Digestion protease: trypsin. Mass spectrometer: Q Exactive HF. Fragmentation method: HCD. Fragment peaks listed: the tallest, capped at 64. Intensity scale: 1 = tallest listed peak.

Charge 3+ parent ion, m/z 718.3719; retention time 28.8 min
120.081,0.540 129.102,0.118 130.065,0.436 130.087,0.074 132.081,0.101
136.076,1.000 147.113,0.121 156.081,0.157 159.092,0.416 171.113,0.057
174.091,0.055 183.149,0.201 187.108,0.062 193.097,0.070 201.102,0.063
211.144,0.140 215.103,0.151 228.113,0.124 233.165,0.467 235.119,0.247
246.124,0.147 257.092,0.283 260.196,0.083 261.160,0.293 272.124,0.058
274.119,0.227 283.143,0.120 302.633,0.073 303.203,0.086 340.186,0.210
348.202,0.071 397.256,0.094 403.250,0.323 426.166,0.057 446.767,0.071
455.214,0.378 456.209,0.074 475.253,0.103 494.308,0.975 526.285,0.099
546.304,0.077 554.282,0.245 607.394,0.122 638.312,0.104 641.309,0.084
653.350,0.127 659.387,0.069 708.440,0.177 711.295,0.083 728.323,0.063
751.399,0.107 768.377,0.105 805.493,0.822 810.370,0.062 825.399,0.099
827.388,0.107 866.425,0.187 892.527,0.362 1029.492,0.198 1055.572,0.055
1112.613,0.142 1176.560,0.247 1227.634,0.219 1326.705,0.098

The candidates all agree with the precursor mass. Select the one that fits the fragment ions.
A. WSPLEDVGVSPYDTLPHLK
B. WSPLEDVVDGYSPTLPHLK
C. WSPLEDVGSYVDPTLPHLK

B. b and y ions matched to peaks: 10 for A, 16 for B and 12 for C.

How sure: 0.99
Assignments: 129.102 y1-H2O+; 130.087 y1-NH3+; 136.076 Imm-Y; 147.113 y1+; 159.092 Imm-W; 183.149 int PL-CO; 187.108 int DV-CO; 211.144 int PL; 215.103 int DV; 235.119 int PH; 246.124 a2+; 260.196 y2+; 272.124 int VDG; 274.119 b2+; 340.186 int PLE; 348.202 int LPH; 397.256 y3+; 403.250 y7++; 446.767 y8++; 455.214 int PLED; 494.308 y4+; 546.304 int PTLPH; 554.282 int PLEDV; 607.394 y5+; 653.350 int PLEDVV; 659.387 int PTLPHL; 708.440 y6+; 728.323 b6+; 805.493 y7+; 827.388 b7+; 892.527 y8+; 1112.613 y10+; 1227.634 y11+; 1326.705 y12+